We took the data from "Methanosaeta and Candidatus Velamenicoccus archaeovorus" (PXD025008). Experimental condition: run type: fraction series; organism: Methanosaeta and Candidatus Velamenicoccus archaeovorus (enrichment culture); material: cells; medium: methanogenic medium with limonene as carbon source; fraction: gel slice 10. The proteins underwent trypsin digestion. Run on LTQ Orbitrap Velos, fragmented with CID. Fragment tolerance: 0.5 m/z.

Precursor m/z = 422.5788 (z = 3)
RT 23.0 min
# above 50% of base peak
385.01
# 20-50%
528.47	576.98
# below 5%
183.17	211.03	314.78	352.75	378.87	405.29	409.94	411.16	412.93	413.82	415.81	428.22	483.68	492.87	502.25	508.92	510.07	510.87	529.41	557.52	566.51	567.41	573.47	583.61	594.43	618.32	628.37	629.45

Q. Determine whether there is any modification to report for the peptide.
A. None to report.

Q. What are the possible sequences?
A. LPAEVKPEQVR
Match confidence: confident, 99%
Could also be: nothing close

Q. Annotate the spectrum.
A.
* 628.37 = y5
* 314.78 = y5²⁺
* 492.87 = y8²⁺
* 528.47 = y9²⁺
* 576.98 = y10²⁺
* 385.01 = y10³⁺
* 211.03 = b2
* 510.07 = b5
* 629.45 = y5 iso1

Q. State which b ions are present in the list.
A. b2 and b5.

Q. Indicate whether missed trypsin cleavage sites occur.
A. There are none.